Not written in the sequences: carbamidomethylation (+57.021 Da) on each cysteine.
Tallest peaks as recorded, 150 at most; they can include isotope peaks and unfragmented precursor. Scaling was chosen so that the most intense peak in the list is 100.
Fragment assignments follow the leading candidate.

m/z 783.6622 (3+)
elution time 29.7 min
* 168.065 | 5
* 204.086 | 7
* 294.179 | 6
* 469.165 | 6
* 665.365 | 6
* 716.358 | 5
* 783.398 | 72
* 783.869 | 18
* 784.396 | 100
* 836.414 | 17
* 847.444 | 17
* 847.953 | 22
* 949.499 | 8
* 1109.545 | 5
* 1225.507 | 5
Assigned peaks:
* 294.18 = y2+
* 665.37 = y6+
* 836.41 = y8+
* 949.50 = y9+
* 1109.55 = y10+
* 469.17 = b5-NH3+
Top hit: QGENGQMM(ox)SCTCLGNGKGEFK, weak / QGENGQM(ox)MSCTCLGNGKGEFK, weak
The site of the modification is ambiguous.
Protein: Fibronectin (FN1, P02751)
Observed mass: 2347.965 Da

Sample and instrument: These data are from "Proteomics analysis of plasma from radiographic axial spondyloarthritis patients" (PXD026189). Source organism: Homo sapiens. Conditions of this sample: material: depleted plasma; treatment: adalimumab; clinical group: axial spondyloarthritis, non-responder. Enzymatic digestion was performed using trypsin. For these measurements the instrument was Q Exactive HF.